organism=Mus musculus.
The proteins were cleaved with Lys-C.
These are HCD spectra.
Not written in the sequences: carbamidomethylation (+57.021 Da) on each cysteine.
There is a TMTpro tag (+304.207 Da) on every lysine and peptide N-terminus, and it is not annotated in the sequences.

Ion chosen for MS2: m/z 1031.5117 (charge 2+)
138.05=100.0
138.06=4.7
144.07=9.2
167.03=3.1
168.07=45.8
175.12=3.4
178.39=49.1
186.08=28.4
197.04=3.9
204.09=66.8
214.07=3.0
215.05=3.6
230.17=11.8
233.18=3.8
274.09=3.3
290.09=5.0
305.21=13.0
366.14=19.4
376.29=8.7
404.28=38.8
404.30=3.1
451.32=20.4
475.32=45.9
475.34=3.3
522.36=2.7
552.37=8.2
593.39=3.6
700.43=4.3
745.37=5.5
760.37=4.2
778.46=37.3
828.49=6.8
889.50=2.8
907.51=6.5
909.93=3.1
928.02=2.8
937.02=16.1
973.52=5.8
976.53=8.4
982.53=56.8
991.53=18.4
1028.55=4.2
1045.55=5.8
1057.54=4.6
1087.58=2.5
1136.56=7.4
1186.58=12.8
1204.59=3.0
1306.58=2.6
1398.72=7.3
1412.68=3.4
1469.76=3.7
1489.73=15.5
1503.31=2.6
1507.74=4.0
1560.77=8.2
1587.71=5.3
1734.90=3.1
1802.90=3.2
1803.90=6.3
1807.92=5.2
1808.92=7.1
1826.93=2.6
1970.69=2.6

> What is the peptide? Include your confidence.
VAPQQCS(ph)EPETK
Probability: 99%

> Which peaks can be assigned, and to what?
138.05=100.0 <?>
138.06=4.7 <?>
144.07=9.2 <?>
167.03=3.1 <?>
168.07=45.8 <?>
175.12=3.4 <?>
178.39=49.1 <?>
186.08=28.4 <?>
197.04=3.9 <?>
204.09=66.8 <?>
214.07=3.0 <?>
215.05=3.6 <?>
230.17=11.8 <?>
233.18=3.8 <?>
274.09=3.3 <?>
290.09=5.0 <?>
305.21=13.0 <whole tag>
366.14=19.4 <?>
376.29=8.7 <a1>
404.28=38.8 <b1>
404.30=3.1 <?>
451.32=20.4 <y1>
475.32=45.9 <b2>
475.34=3.3 <?>
522.36=2.7 <?>
552.37=8.2 <y2>
593.39=3.6 <?>
700.43=4.3 <b4>
745.37=5.5 <y10-H3PO4++>
760.37=4.2 <?>
778.46=37.3 <y4>
828.49=6.8 <b5>
889.50=2.8 <y5-H2O>
907.51=6.5 <y5>
909.93=3.1 <?>
928.02=2.8 <?>
937.02=16.1 <?>
973.52=5.8 <?>
976.53=8.4 <y6-H3PO4>
982.53=56.8 <p-H3PO4++>
991.53=18.4 <?>
1028.55=4.2 <?>
1045.55=5.8 <?>
1057.54=4.6 <b7-H3PO4>
1087.58=2.5 <?>
1136.56=7.4 <y7-H3PO4>
1186.58=12.8 <b8-H3PO4>
1204.59=3.0 <?>
1306.58=2.6 <?>
1398.72=7.3 <?>
1412.68=3.4 <b10-H3PO4>
1469.76=3.7 <?>
1489.73=15.5 <y10-H3PO4>
1503.31=2.6 <?>
1507.74=4.0 <?>
1560.77=8.2 <y11-H3PO4>
1587.71=5.3 <y10>
1734.90=3.1 <?>
1802.90=3.2 <?>
1803.90=6.3 <?>
1807.92=5.2 <?>
1808.92=7.1 <?>
1826.93=2.6 <?>
1970.69=2.6 <?>

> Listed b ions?
b1, b2, b4 and b5.

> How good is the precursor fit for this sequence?
The calculated value is m/z 1031.5122, and the resulting error is -0.5 ppm.